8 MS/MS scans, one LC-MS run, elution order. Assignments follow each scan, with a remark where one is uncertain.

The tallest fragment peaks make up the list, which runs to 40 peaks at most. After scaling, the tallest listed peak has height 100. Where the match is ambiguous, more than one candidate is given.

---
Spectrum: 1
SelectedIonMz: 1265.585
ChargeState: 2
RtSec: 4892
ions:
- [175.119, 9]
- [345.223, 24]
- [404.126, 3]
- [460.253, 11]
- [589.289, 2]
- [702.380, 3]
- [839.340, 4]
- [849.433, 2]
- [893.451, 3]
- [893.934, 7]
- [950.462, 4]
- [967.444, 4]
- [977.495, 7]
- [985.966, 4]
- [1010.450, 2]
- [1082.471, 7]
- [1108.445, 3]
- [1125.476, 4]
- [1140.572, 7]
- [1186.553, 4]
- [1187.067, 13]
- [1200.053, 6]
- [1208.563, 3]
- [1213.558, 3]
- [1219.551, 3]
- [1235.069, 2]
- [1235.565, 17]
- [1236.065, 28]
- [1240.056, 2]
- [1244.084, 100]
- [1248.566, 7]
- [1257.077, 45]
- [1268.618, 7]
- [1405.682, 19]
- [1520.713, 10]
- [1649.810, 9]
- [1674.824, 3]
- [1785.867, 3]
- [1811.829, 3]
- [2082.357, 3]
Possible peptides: {"(+43.01)-DC(+57.02)QLNAHKDHQYQFLEDAVR": "99%"}
Assigned peaks:
- y(1), 175.119
- y(3), 345.223
- y(4), 460.253
- y(5), 589.289
- y(6), 702.380
- y(7), 849.433
- y(14)(2+), 893.451
- y(8), 977.495
- y(16)(2+), 985.966
- b(8), 1010.450
- b(9)-NH3, 1108.445
- b(9), 1125.476
- y(9), 1140.572
- y(19)(2+), 1186.553
- precursor-NH3(2+), 1257.077
- y(10), 1268.618
- y(11), 1405.682
- y(12), 1520.713
- y(14), 1785.867

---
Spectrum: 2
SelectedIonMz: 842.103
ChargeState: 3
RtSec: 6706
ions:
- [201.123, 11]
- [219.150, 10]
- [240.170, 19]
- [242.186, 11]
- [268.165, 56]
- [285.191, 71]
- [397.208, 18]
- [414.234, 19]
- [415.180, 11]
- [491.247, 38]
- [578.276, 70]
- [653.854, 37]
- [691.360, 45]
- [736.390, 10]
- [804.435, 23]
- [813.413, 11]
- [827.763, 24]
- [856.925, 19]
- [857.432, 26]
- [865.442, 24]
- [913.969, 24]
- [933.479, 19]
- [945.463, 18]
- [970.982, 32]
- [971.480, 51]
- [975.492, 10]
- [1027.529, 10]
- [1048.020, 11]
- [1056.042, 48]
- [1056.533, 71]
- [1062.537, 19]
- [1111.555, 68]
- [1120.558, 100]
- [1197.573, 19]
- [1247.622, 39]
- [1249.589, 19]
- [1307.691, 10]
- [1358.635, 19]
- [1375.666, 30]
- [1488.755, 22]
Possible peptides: {"(+43.01)-LKEGLDISHLQGQEELLSSQEK": "95%", "LK(+43.01)EGLDISHLQGQEELLSSQEK": "5%"}
Too few site-determining ions to place the modification firmly.
Assigned peaks under the best match:
- int IS, 201.123
- b(2)-NH3, 268.165
- b(2), 285.191
- b(3)-NH3, 397.208
- b(3), 414.234
- int EGLD, 415.180
- y(4), 491.247
- y(5), 578.276
- y(6), 691.360
- y(7), 804.435
- y(14)(2+), 813.413
- y(15)(2+), 856.925
- y(15)(2+) iso1, 857.432
- y(8), 933.479
- y(17)(2+), 970.982
- y(17)(2+) iso1, 971.480
- y(18)(2+), 1027.529
- y(19)(2+), 1056.042
- y(9), 1062.537
- y(20)-H2O(2+), 1111.555
- y(20)(2+), 1120.558
- y(11), 1247.622
- y(12)-NH3, 1358.635
- y(12), 1375.666
- y(13), 1488.755

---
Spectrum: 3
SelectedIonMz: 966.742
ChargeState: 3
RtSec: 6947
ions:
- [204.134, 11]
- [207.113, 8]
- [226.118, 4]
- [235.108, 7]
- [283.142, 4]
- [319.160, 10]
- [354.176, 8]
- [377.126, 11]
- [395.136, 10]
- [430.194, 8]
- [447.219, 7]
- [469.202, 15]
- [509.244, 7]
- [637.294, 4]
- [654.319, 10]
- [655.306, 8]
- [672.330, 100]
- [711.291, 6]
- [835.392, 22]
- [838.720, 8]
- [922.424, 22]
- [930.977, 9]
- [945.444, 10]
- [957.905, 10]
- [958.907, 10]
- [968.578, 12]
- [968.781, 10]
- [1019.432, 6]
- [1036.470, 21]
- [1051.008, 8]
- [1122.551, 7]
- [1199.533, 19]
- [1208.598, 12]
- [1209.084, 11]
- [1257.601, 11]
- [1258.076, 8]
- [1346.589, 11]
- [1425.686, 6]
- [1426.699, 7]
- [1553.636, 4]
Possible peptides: {"(+43.01)-FSC(+57.02)MAWTHDGKGMFYNSYPQQDGK": "60%", "FSC(+57.02)MAWTHDGK(+43.01)GMFYNSYPQQDGK": "30%"}
Too few site-determining ions to place the modification firmly.
Assigned peaks under the best match:
- y(2), 204.134
- int PQ, 226.118
- y(3), 319.160
- int PQQ, 354.176
- y(4)-NH3, 430.194
- y(4), 447.219
- int PQQD, 469.202
- y(6)-H2O, 654.319
- y(6)-NH3, 655.306
- y(6), 672.330
- b(12)(2+), 711.291
- y(7), 835.392
- y(8), 922.424
- y(9)-NH3, 1019.432
- y(9), 1036.470
- y(10), 1199.533
- y(11), 1346.589

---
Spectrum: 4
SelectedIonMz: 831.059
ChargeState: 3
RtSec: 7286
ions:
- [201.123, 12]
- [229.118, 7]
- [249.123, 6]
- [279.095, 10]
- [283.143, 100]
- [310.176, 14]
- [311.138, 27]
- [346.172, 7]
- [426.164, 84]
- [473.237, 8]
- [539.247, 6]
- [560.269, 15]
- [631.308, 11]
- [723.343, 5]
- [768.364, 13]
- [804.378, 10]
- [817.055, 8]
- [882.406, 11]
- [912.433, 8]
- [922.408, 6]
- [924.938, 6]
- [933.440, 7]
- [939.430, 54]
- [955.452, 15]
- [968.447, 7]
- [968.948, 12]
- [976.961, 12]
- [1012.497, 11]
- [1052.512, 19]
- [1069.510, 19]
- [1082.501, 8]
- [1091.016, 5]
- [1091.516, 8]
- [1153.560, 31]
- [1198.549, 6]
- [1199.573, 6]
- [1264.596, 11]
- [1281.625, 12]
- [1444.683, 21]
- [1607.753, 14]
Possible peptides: {"FYDLSSK(+43.01)YYQTIGNHASYYK": "98%"}
Assigned peaks:
- int LS, 201.123
- int DL, 229.118
- int YD, 279.095
- a(2), 283.143
- y(2), 310.176
- b(2), 311.138
- int SSK(+43.01), 346.172
- b(3), 426.164
- y(3), 473.237
- b(4), 539.247
- y(4), 560.269
- y(5), 631.308
- y(6), 768.364
- y(13)(2+), 804.378
- y(7), 882.406
- y(8)-NH3, 922.408
- y(15)-NH3(2+), 924.938
- y(15)(2+), 933.440
- y(8), 939.430
- y(16)-NH3(2+), 968.447
- y(16)-NH3(2+) iso1, 968.948
- y(16)(2+), 976.961
- y(9), 1052.512
- b(18)-H2O(2+), 1082.501
- y(18)(2+), 1091.016
- y(18)(2+) iso1, 1091.516
- y(10), 1153.560
- y(11)-NH3, 1264.596
- y(11), 1281.625
- y(12), 1444.683
- y(13), 1607.753

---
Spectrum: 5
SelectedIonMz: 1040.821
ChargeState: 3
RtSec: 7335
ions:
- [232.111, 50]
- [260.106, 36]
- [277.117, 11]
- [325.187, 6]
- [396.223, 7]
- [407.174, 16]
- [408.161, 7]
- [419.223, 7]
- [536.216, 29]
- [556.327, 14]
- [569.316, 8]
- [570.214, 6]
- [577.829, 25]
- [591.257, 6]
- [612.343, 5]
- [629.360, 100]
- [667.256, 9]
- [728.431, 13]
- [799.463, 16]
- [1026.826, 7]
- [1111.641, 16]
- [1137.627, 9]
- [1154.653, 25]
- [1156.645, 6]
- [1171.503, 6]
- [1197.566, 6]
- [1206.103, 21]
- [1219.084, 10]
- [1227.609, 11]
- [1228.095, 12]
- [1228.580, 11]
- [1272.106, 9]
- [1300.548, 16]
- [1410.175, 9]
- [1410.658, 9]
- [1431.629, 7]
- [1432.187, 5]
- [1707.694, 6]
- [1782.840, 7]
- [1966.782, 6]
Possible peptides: {"C(+57.02)VFEMPNENDKLNDMEPSK(+43.01)AVPLNASK": "80%", "C(+57.02)VFEMPNENDK(+43.01)LNDMEPSKAVPLNASK": "10%"}
Too few site-determining ions to place the modification firmly.
Assigned peaks under the best match:
- a(2), 232.111
- b(2), 260.106
- int FE, 277.117
- int PLN, 325.187
- int PLNA, 396.223
- b(3), 407.174
- int FEM, 408.161
- y(4), 419.223
- b(4), 536.216
- y(11)-NH3(2+), 569.316
- int PNEND, 570.214
- y(11)(2+), 577.829
- y(6), 629.360
- b(5), 667.256
- y(7), 728.431
- y(8), 799.463
- y(11)-NH3, 1137.627
- y(11), 1154.653
- y(22)-NH3(2+), 1219.084
- y(22)(2+), 1227.609
- b(16), 1966.782

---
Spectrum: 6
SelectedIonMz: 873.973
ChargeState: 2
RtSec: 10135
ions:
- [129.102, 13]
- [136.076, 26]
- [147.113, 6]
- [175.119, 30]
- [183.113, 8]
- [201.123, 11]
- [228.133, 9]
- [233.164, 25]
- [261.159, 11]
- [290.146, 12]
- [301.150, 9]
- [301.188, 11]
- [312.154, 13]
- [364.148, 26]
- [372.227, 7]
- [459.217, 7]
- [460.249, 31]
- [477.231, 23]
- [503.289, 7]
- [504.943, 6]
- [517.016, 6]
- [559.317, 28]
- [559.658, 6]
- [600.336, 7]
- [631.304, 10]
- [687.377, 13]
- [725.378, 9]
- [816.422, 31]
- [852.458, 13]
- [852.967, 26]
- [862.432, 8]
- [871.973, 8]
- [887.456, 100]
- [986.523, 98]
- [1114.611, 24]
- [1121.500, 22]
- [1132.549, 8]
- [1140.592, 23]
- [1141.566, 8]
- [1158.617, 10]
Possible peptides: {"(+43.01)-ISEFLKVAEQVGIDR": "80%", "ISEFLK(+43.01)VAEQVGIDR": "15%"}
Too few site-determining ions to place the modification firmly.
Assigned peaks under the best match:
- a(1), 129.102
- y(1), 175.119
- int QV, 228.133
- int FL-CO, 233.164
- int FL, 261.159
- y(2), 290.146
- int SEF, 364.148
- y(4), 460.249
- int SEFL, 477.231
- y(5), 559.317
- y(6), 687.377
- y(7), 816.422
- y(8), 887.456
- y(9), 986.523
- y(10), 1114.611

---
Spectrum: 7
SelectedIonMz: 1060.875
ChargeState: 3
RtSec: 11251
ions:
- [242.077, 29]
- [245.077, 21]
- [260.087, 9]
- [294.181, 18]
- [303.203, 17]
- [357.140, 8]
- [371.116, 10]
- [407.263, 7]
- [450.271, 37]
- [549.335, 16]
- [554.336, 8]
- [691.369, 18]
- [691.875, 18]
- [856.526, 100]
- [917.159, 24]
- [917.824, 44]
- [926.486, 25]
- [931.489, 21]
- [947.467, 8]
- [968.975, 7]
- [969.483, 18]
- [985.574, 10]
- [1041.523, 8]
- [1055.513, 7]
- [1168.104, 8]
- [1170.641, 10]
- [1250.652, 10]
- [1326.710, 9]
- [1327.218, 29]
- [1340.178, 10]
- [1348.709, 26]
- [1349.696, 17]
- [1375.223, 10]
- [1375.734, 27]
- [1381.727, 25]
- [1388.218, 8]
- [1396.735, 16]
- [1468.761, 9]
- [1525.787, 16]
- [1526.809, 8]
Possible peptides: {"GSDEPPVFLEIHYK(+43.01)GSPNANEPPLVFVGK": "55%", "(+43.01)-GSDEPPVFLEIHYKGSPNANEPPLVFVGK": "35%"}
Too few site-determining ions to place the modification firmly.
Assigned peaks under the best match:
- b(3)-H2O, 242.077
- int DE, 245.077
- b(3), 260.087
- int PPV, 294.181
- y(3), 303.203
- b(4)-H2O, 371.116
- int PPLV, 407.263
- y(4), 450.271
- y(5), 549.335
- y(13)(2+), 691.369
- y(13)(2+) iso1, 691.875
- y(8), 856.526
- y(9), 985.574
- y(21)-NH3(2+), 1168.104
- y(11), 1170.641
- y(13), 1381.727
- y(25)-NH3(2+), 1388.218
- y(25)(2+), 1396.735
- y(14), 1468.761
- y(15), 1525.787

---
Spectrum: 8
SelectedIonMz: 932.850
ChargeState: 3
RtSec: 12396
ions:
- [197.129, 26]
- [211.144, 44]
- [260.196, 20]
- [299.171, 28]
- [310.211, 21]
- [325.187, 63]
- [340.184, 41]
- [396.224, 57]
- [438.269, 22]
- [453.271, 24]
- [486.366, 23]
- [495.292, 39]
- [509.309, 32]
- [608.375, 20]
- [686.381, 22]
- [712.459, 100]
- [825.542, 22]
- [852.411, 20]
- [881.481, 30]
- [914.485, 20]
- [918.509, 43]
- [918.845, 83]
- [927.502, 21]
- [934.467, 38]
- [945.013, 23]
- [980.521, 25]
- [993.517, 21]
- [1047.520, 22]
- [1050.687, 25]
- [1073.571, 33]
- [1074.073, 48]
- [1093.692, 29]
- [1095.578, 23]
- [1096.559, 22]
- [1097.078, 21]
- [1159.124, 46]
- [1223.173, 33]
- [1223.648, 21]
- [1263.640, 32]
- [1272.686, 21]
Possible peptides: {"IPVQAVWAGWGHASENPK(+43.01)LPELLLK": "85%", "(+43.01)-IPVQAVWAGWGHASENPKLPELLLK": "5%"}
Too few site-determining ions to place the modification firmly.
Assigned peaks under the best match:
- b(2), 211.144
- y(2), 260.196
- int VQA, 299.171
- b(3), 310.211
- int PVQ, 325.187
- int LPE, 340.184
- int PVQA, 396.224
- b(4), 438.269
- int LPEL, 453.271
- y(4), 486.366
- int PVQAV, 495.292
- b(5), 509.309
- b(6), 608.375
- y(6), 712.459
- y(7), 825.542
- b(16)(2+), 852.411
- y(18)-NH3(2+), 993.517
- y(9), 1093.692

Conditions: The specimen is from Homo sapiens. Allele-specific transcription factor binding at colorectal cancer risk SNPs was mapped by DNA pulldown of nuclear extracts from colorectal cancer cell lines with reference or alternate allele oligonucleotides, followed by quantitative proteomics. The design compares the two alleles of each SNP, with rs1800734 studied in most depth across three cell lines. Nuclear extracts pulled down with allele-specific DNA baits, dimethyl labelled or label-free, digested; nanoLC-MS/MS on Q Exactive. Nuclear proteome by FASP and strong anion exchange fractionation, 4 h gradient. Conditions of this sample: strain: LoVo. The proteins were cleaved with trypsin. Fragmentation | HCD.